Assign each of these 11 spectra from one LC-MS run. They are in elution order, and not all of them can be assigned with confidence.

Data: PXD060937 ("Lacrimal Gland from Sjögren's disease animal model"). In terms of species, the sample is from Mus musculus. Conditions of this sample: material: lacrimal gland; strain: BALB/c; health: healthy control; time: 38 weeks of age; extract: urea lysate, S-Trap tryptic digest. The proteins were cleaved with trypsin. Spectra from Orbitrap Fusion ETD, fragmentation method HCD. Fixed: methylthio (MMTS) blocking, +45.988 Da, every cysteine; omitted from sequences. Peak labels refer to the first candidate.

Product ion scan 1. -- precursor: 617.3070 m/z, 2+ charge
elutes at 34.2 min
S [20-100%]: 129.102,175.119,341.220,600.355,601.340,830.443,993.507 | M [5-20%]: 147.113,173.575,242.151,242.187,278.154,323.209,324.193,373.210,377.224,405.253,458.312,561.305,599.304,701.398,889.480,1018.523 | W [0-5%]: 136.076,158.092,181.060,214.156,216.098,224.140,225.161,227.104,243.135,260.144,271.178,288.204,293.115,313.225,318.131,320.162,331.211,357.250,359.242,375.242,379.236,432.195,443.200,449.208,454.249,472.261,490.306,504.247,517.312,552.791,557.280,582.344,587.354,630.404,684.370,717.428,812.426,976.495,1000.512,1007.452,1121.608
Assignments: 175.119 = y1 | 331.211 = y3 | 517.312 = y5 | 717.428 = y7 | 889.480 = y9 | 1018.523 = y10 | 216.098 = b2 | 158.092 = y1-NH3 | 1000.512 = y10-H2O
Putative IDs:
  SQEGDSISVVGR	fairly high

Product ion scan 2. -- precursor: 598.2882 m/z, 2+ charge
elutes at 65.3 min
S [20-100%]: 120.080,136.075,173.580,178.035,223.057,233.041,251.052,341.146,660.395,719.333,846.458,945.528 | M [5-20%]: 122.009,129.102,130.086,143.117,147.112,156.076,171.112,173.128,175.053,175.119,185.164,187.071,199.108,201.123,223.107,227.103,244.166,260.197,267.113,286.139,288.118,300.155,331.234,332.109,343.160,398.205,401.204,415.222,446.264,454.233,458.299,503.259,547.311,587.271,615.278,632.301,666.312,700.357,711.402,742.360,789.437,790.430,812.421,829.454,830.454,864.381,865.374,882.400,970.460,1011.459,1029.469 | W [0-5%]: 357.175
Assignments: 147.112 = y1 | 260.197 = y2 | 331.234 = y3 | 446.264 = y4 | 547.311 = y5 | 660.395 = y6 | 789.437 = y7 | 846.458 = y8 | 945.528 = y9 | 251.052 = b2 | 129.102 = y1-H2O | 130.086 = y1-NH3 | 415.222 = y8-NH3 2+ | 233.041 = b2-H2O | 332.109 = b3-H2O | 122.009 = a1 | 223.057 = a2 | 286.139 = internal VGE | 288.118 = internal TDA | 300.155 = internal GEI | 401.204 = internal GEIT
Putative IDs:
  CTVGEITDALK	high

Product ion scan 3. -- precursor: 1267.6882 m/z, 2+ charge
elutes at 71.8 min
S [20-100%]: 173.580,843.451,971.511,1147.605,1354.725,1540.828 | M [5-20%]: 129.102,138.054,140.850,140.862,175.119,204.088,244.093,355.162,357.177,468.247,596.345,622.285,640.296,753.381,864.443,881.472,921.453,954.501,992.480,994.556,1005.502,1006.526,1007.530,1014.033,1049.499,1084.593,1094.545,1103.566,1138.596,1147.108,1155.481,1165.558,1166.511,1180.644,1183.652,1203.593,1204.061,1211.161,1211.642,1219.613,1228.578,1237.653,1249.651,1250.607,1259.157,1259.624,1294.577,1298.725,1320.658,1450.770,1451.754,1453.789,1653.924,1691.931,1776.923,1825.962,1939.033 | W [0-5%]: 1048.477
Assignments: 175.119 = y1 | 843.451 = y9 | 971.511 = y10 | 1084.593 = y11 | 1183.652 = y12 | 1354.725 = y14 | 1453.789 = y15 | 1540.828 = y16 | 1653.924 = y17 | 1825.962 = y19 | 1939.033 = y20 | 1147.108 = y23 2+ | 1211.161 = y24 2+ | 596.345 = b5 | 881.472 = b8 | 994.556 = b9 | 1180.644 = b11 | 1450.770 = b14 | 1691.931 = b16 | 1138.596 = y23-NH3 2+ | 864.443 = b8-NH3 | 355.162 = internal PEQ | 468.247 = internal PEQL | 640.296 = internal PEQLGD | 1147.605 = y23 2+ iso1
Putative IDs:
  LKPEQLGDISVGNVLQPGAGAIMAR	high

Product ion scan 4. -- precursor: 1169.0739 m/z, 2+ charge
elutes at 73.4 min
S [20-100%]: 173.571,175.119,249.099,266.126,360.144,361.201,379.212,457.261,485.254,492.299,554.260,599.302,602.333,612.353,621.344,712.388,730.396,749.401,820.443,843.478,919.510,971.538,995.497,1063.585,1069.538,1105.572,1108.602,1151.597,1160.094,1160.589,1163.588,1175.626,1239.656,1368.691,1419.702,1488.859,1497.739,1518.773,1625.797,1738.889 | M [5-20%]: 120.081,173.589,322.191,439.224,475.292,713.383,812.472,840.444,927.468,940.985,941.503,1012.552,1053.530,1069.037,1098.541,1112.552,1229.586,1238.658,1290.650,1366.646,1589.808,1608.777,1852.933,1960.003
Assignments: 175.119 = y1 | 602.333 = y5 | 730.396 = y6 | 843.478 = y7 | 971.538 = y8 | 1108.602 = y9 | 1239.656 = y10 | 1368.691 = y11 | 1497.739 = y12 | 1625.797 = y13 | 1738.889 = y14 | 1852.933 = y15 | 995.497 = y16 2+ | 1069.037 = y17 2+ | 1112.552 = y18 2+ | 485.254 = b4 | 599.302 = b5 | 712.388 = b6 | 840.444 = b7 | 1098.541 = b9 | 1229.586 = b10 | 1366.646 = b11 | 1608.777 = y13-NH3 | 457.261 = a4 | 1160.094 = parent-H2O 2+ | 1160.589 = parent-NH3 2+ | 379.212 = internal HQL | 120.081 = imm(F) | 1069.538 = y17 2+ iso1
Putative IDs:
  LSFHNLQEEMHQLQGQLER	high

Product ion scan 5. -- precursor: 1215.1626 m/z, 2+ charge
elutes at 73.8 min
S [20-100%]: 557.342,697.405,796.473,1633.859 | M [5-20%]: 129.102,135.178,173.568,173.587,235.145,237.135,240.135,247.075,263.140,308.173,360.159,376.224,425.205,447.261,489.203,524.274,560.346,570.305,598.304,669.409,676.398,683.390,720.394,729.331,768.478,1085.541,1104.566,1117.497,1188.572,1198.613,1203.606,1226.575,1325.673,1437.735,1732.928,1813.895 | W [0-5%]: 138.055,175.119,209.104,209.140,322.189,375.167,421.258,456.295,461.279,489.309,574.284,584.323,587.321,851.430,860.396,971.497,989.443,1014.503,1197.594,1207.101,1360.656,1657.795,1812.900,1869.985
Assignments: 175.119 = y1 | 456.295 = y4 | 557.342 = y5 | 1104.566 = y10 | 1437.735 = y13 | 1633.859 = y15 | 1732.928 = y16 | 1869.985 = y17 | 263.140 = b2 | 376.224 = b3 | 489.309 = b4 | 560.346 = b5 | 697.405 = b6 | 796.473 = b7 | 235.145 = a2 | 669.409 = a6 | 768.478 = a7 | 209.104 = internal AH | 209.140 = internal HV-CO | 237.135 = internal HV | 308.173 = internal AHV | 322.189 = internal IAH | 421.258 = internal IAHV | 461.279 = internal YIIA
Putative IDs:
  VYIIAHVPVGYLPYATDTPAIR	high

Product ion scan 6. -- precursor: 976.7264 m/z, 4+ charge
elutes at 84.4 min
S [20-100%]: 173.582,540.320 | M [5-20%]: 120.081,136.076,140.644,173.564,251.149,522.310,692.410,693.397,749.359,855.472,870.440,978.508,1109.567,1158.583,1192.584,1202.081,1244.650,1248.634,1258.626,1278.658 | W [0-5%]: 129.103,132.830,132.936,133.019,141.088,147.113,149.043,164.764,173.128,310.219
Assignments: 147.113 = y1 | 540.320 = y5 | 870.440 = y8 | 251.149 = b2 | 522.310 = b5 | 692.410 = b7 | 855.472 = b8 | 129.103 = y1-H2O | 1192.584 = b22-NH3 2+ | 1248.634 = b23-H2O 2+ | 120.081 = imm(F) | 136.076 = imm(Y)
Putative IDs:
  LHLGTVAYGLDSMDEVQSHIFSIYTQQSQDPPAQK	low

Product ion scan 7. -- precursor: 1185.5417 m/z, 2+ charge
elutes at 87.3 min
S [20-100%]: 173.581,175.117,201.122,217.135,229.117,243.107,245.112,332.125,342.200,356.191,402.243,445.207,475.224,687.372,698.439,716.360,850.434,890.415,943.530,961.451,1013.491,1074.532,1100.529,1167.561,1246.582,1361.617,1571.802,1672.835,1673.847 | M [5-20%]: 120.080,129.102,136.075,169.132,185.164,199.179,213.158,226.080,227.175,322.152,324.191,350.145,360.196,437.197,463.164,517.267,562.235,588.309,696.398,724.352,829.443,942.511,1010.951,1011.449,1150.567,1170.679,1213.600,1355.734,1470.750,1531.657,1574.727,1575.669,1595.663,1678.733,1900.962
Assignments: 175.117 = y1 | 437.197 = y3 | 890.415 = y7 | 961.451 = y8 | 1074.532 = y9 | 1246.582 = y11 | 1361.617 = y12 | 1595.663 = y14 | 213.158 = b2 | 1678.733 = y15-CH4SO | 185.164 = a2 | 120.080 = imm(F)
Putative IDs:
  LVATDGAFSM(ox)DGDIAPLQDICR	fairly high
Likely co-fragmented peptide: NQILNLTTDNANILLQIDNAR/2 at m/z 1184.13, with 243.107 = b2 | 356.191 = b3 | 360.196 = y3 | 475.224 = y4 | 588.309 = y5 | 696.398 = b6 | 716.360 = y6 | 829.443 = y7

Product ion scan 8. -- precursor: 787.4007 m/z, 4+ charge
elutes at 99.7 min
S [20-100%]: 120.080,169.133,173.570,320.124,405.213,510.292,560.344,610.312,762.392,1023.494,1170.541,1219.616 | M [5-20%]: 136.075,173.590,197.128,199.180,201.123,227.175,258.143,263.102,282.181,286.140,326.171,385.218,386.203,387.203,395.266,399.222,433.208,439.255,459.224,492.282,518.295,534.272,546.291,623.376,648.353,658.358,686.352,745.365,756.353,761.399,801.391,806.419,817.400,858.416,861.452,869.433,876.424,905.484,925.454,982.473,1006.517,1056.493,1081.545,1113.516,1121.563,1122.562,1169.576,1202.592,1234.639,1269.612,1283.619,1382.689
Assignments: 534.272 = y4 | 761.399 = y6 | 876.424 = y7 | 1023.494 = y8 | 1122.562 = y9 | 1219.616 = y10 | 610.312 = y10 2+ | 263.102 = b2 | 320.124 = b3 | 433.208 = b4 | 546.291 = b5 | 801.391 = b15 2+ | 858.416 = b16 2+ | 258.143 = y2-NH3 | 385.218 = y3-H2O | 386.203 = y3-NH3 | 1202.592 = y10-NH3 | 1170.541 = b11-H2O | 1283.619 = b12-H2O | 405.213 = a4 | 518.295 = a5 | 169.133 = internal PV-CO | 197.128 = internal PV | 199.180 = internal IL-CO | 201.123 = internal IS | 227.175 = internal IL | 286.140 = internal DGI | 399.222 = internal DGIL | 459.224 = internal PVFD | 686.352 = internal PVFDNL | 120.080 = imm(F) | 136.075 = imm(Y)
Putative IDs:
  FDGILGMGYPHISVNNVLPVFDNLMQQK	fairly high

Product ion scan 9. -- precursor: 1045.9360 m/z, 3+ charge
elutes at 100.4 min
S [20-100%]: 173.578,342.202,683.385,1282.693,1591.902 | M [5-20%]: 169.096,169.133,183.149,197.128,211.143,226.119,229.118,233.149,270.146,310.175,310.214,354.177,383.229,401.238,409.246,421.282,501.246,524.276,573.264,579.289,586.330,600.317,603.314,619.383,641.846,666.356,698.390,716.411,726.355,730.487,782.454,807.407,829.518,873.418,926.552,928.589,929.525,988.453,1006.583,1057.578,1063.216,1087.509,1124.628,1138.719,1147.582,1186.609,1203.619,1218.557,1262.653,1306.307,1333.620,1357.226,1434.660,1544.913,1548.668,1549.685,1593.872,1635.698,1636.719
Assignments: 586.330 = y5 | 683.385 = y6 | 342.202 = y6 2+ | 782.454 = y7 | 929.525 = y8 | 1057.578 = y9 | 1282.693 = y11 | 641.846 = y11 2+ | 698.390 = y12 2+ | 1591.902 = y14 | 1006.583 = y18 2+ | 603.314 = b6 | 716.411 = b7 | 926.552 = b9 | 1124.628 = b11 | 1544.913 = b15 | 666.356 = y6-NH3 | 169.096 = internal AP | 169.133 = internal PV-CO | 183.149 = internal PL-CO | 197.128 = internal PV | 211.143 = internal PL | 226.119 = internal PQ | 310.214 = internal IPV | 354.177 = internal PQQ | 409.246 = internal PLPT | 421.282 = internal PLIP | 501.246 = internal PQQF | 600.317 = internal PQQFV | 619.383 = internal PTPPII
Putative IDs:
  FSSAPLIPLPTPPIIPVLPQQFVPPTNVR	fairly high

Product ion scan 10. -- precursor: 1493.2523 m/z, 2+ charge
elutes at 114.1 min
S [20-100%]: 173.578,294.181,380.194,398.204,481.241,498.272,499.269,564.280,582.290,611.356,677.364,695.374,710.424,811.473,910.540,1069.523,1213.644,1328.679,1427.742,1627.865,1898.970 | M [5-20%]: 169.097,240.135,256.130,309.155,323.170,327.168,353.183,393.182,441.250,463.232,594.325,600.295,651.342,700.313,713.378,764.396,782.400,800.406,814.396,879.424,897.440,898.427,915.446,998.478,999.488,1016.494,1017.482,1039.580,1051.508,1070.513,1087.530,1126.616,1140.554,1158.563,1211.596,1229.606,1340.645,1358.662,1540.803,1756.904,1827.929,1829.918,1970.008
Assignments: 294.181 = y2 | 441.250 = y3 | 498.272 = y4 | 611.356 = y5 | 710.424 = y6 | 811.473 = y7 | 910.540 = y8 | 1039.580 = y9 | 1126.616 = y10 | 1213.644 = y11 | 1328.679 = y12 | 1427.742 = y13 | 1540.803 = y14 | 1627.865 = y15 | 1756.904 = y16 | 1827.929 = y17 | 1898.970 = y18 | 1970.008 = y19 | 256.130 = b3 | 327.168 = b4 | 398.204 = b5 | 600.295 = b7 | 713.378 = b8 | 800.406 = b9 | 915.446 = b10 | 1016.494 = b11 | 1087.530 = b12 | 1158.563 = b13 | 1229.606 = b14 | 1358.662 = b15 | 594.325 = y5-NH3 | 309.155 = b4-H2O | 380.194 = b5-H2O | 481.241 = b6-H2O | 582.290 = b7-H2O | 695.374 = b8-H2O | 782.400 = b9-H2O | 897.440 = b10-H2O | 998.478 = b11-H2O | 1069.523 = b12-H2O | 1140.554 = b13-H2O | 1211.596 = b14-H2O | 1340.645 = b15-H2O | 169.097 = internal PA | 240.135 = internal PAA | 999.488 = b11-H2O iso1
Putative IDs:
  TGPAATTLSDTAAAESLVDSSEVTVIGFFK	high

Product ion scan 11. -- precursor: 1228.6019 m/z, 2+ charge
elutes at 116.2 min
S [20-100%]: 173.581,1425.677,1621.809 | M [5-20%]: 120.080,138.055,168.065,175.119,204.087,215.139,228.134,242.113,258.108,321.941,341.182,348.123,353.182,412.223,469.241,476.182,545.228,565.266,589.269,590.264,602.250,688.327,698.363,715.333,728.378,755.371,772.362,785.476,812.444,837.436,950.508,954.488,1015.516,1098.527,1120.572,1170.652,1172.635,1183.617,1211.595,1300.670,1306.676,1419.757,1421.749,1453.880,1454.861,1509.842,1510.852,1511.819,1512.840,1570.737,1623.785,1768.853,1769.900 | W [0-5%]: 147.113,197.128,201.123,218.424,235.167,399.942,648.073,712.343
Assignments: 147.113 = y1 | 1425.677 = y12 | 1621.809 = y14 | 1768.853 = y15 | 348.123 = b3 | 476.182 = b4 | 589.269 = b5 | 688.327 = b6 | 590.264 = y5-NH3 | 120.080 = imm(F)
Putative IDs:
  SMEQIVFPVPAICQFLTEETK	fairly high